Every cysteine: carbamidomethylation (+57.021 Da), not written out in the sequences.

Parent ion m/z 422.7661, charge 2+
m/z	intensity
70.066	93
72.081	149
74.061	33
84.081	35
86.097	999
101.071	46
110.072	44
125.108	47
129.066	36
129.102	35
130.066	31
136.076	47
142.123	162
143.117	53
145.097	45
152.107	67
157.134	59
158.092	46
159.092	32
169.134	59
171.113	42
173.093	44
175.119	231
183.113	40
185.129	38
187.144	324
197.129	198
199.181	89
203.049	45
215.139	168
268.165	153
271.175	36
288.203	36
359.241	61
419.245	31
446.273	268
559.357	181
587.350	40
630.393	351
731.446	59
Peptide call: LTALSAIR
Est. probability: 0.99
PTMs: none
Chemical formula: C37H69N11O11
Calculated monoisotopic mass: 843.5178 Da
Mass error: -0.2 ppm
Cleavages seen: 7 of 7
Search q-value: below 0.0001
Neutral mass: 843.518 Da
Order not fixed by the main ion series: none
Assignments: 74.06 is immonium T, 86.10 is immonium L/I, 145.10 is internal TA-CO, 157.13 is internal AL-CO, 158.09 is y1-NH3+, 173.09 is internal TA, 175.12 is y1+, 185.13 is internal AL, 187.14 is a2+, 197.13 is b2-H2O+, 215.14 is b2+, 268.17 is b3-H2O+, 271.18 is y2-NH3+, 288.20 is y2+, 359.24 is y3+, 446.27 is y4+, 559.36 is y5+, 630.39 is y6+, 731.45 is y7+

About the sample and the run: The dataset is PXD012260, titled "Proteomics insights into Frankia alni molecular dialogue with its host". The biological source of the sample is Frankia alni ACN14a. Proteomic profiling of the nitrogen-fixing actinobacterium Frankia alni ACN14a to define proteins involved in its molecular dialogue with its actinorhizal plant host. Recorded for this sample: strain: ACN14a. Digestion enzyme: trypsin. The mass spectrometer was Q Exactive.